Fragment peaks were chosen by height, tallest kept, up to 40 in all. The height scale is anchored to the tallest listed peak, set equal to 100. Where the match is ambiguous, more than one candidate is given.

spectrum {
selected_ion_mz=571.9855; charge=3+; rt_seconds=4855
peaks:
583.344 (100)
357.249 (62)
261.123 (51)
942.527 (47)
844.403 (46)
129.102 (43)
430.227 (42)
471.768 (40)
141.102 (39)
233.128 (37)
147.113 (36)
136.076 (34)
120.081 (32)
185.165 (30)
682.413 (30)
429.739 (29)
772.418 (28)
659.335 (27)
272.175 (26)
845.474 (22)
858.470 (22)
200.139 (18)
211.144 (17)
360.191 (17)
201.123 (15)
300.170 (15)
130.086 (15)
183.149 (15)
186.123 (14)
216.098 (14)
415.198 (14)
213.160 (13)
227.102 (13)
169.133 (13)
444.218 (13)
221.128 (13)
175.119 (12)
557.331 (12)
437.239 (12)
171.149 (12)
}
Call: SQKVDTLPYVPEPIK 0.99
PTMs: none | Formula: C79H128N18O24 | Calculated monoisotopic mass: 1712.9349 Da | Matched intensity: 60% | Measured neutral mass: 1712.935 Da
Fragment annotation:
y1	147.113
y3	357.249
y5	583.344
y6	682.413
y7	845.474
y8	942.527
y8^2	471.768
b2	216.098
b6	659.335
b7	772.418
y1-H2O	129.102
y1-NH3	130.086
int(LP-CO)	183.149
int(LP)	211.144
int(PE)	227.102
int(PY-CO)	233.128
int(PY)	261.123
int(PYV)	360.191
int(PEPI)	437.239
imm. Y	136.076

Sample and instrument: Species: Homo sapiens. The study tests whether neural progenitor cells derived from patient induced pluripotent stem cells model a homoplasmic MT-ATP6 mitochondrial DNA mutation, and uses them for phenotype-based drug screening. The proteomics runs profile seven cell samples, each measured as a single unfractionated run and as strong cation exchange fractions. Recorded for this sample: method: strong cation exchange fractionation; extract: strong cation exchange peptide fraction; fraction: SCX fraction 4. The proteins underwent trypsin digestion. Note that fragmentation was by HCD.